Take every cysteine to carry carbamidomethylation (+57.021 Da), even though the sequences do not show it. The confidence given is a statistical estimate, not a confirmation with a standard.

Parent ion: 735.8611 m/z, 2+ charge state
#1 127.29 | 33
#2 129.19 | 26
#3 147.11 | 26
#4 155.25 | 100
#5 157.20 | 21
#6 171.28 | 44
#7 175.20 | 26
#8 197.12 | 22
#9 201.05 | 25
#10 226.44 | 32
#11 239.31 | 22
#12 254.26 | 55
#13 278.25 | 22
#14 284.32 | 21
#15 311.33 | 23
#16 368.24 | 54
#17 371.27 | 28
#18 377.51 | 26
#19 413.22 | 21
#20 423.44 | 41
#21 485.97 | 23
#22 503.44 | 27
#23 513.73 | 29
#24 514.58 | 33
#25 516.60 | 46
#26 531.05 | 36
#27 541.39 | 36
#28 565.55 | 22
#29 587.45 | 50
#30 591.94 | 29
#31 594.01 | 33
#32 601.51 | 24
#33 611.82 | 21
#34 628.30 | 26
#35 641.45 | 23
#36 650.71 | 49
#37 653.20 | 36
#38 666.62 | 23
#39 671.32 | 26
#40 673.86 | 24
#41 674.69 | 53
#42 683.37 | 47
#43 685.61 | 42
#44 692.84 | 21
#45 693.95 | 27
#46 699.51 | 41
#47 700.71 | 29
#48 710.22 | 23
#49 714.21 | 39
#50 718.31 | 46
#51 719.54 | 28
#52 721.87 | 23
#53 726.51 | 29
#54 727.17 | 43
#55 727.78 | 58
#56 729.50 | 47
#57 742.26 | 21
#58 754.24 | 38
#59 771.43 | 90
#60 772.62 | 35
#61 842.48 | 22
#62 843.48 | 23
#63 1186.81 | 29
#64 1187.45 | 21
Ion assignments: 147.11 (y1 +K), 423.44 (y3 +FE), 653.20 (y5 +TE), 754.24 (y6 +T), 155.25 (b2 +GP), 254.26 (b3 +V), 368.24 (b4 +N), 531.05 (b5 +Y), 129.19 (y1-H2O), 127.29 (a2), 503.44 (a5), 727.17 (p-H2O++)
Assignment: GPVNYSVTTEFEK - 99%
Calculated mass: 1469.7038 Da
Error: +2.6 ppm
Cleavages seen: 8 of 12
Protein match: GPALPP motifs-containing protein 1 (Gpalpp1, Q69ZC8)
Protein positions: 160-172
Taxon: Mus musculus

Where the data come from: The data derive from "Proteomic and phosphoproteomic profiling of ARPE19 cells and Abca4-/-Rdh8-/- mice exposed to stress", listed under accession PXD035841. The study covers Homo sapiens and Mus musculus. The sample: genotype: Abca4-/-Rdh8-/- double knockout; material: retina. Proteins were proteolysed with trypsin. The fragmentation method was HCD, and the measurements were made on Orbitrap Fusion Lumos. Fragment m/z values are accurate only to about 0.5.